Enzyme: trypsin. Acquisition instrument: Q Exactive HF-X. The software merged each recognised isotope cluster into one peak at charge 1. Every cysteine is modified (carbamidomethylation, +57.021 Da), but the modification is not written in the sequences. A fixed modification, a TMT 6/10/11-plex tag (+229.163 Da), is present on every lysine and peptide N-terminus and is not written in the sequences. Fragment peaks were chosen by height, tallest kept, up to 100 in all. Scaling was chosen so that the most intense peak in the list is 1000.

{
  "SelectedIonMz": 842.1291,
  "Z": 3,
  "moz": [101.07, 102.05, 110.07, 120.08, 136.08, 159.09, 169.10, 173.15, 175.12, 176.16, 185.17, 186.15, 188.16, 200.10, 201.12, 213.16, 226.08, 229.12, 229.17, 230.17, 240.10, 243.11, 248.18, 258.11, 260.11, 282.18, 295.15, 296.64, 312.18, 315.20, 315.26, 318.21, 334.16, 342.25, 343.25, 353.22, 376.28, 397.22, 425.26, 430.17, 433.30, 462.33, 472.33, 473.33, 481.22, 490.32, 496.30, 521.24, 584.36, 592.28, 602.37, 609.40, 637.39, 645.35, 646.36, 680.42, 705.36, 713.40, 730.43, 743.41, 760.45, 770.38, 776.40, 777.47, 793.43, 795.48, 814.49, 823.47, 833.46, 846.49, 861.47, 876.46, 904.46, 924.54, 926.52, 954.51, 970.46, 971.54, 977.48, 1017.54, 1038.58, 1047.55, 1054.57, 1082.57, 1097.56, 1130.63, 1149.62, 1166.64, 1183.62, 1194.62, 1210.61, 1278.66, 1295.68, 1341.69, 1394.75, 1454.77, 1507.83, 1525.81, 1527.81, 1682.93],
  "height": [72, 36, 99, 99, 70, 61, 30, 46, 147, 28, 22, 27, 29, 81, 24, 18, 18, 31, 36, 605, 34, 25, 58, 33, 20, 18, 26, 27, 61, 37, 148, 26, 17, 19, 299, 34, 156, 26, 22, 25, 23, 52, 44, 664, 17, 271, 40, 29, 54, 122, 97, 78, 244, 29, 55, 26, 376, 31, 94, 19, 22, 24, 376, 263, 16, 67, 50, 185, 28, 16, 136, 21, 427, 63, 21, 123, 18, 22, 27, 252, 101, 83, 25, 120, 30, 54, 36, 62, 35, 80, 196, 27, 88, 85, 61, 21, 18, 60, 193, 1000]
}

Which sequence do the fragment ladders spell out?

The precursor is at m/z 842.1291, its charge is 3+, and its neutral mass is 2523.365 Da.

y-ion series, C-terminus onward, starting at 19.018 (water plus a proton):
y1 175.12: +156.10 = R
y2 312.18: +137.06 = H
y3 425.26: +113.08 = L/I
y4 496.30: +71.04 = A
y6 680.42: +184.12 = a mass that would fit A + L/I
y7 777.47: +97.05 = P
y8 924.54: +147.07 = F
y9 1038.58: +114.04 = N
y10 1166.64: +128.06 = Q
y11 1295.68: +129.04 = E
y12 1394.75: +99.07 = V
y13 1507.83: +113.08 = L/I
Spacing between the final y ion and MH+: 1016.54 = residues left unassigned

Reading the b ions from the N-terminus, with a proton (1.007) as the start:
b2 521.24: +520.23 = a mass that would fit C(+57.02) + M, after taking off the terminal +229.16
b3 592.28: +71.04 = A
b4 705.36: +113.08 = L/I
b5 776.40: +71.04 = A
b6 904.46: +128.06 = Q
b7 1017.54: +113.08 = L/I
b8 1130.63: +113.09 = L/I

Putting the steps together: {520.23}ALAQLLVEQNFP{184.12}ALHR. This is not a full sequence. I and L are not distinguished.

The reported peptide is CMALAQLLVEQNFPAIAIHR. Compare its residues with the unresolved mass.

[+229.1629]-C[+57.0215]M accounts for the 520.23 gap (calc. 520.234).
AI accounts for the 184.12 gap (calc. 184.121).
The whole peptide comes to 2523.366 Da, against 2523.365 measured.

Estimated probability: 0.99
Peak identities: 230.17 intact tag, 904.46 b6, 705.36 b4, 776.40 b5, 777.47 y7, 1017.54 b7, 175.12 y1, 592.28 b3, 1038.58 y9, 120.08 immonium F, 110.07 immonium H, 1295.68 y11, 101.07 immonium Q, 924.54 y8, 1166.64 y10, 312.18 y2, 1394.75 y12, 1130.63 b8, 496.30 y4, 102.05 immonium E, 1149.62 y10-NH3, 353.22 int(PAIA), 521.24 b2, 1278.66 y11-NH3, 680.42 y6, 295.15 y2-NH3, 425.26 y3, 760.45 y7-NH3, 876.46 a6, 282.18 int(PAI), 1507.83 y13